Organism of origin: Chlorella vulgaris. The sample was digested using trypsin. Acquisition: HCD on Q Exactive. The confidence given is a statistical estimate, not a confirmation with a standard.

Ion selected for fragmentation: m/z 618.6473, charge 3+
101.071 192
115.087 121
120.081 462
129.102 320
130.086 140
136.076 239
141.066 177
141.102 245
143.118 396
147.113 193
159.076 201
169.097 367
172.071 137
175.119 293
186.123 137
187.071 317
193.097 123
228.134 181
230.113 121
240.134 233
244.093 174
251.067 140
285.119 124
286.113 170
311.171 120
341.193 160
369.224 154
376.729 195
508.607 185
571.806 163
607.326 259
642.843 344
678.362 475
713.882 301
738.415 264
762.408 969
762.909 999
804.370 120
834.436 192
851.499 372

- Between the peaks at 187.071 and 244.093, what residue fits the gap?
  The match is glycine (G): gap 57.022, residue mass 57.021.

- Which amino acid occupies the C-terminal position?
  R, arginine.

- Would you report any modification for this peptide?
  No, there is none to report.

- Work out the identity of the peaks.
  y1: 175.119
y3: 369.224
y6^2+: 376.729
y10^2+: 571.806
y11^2+: 607.326
y12^2+: 642.843
y13^2+: 678.362
y14^2+: 713.882
y15^2+: 762.408
y17^2+: 834.436
b2: 187.071
b3: 244.093
a2: 159.076
int. PA-28: 141.102
int. PA: 169.097
int. VQ: 228.134
int. PAA: 240.134
int. PAAA: 311.171
imm(Q): 101.071
imm(F): 120.081
y15^2+ iso1: 762.909

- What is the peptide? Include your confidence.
  1) ADGSPAAAAGFADVQRPPR (confident)

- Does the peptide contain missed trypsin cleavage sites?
  There are none.

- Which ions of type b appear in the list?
  b2 and b3.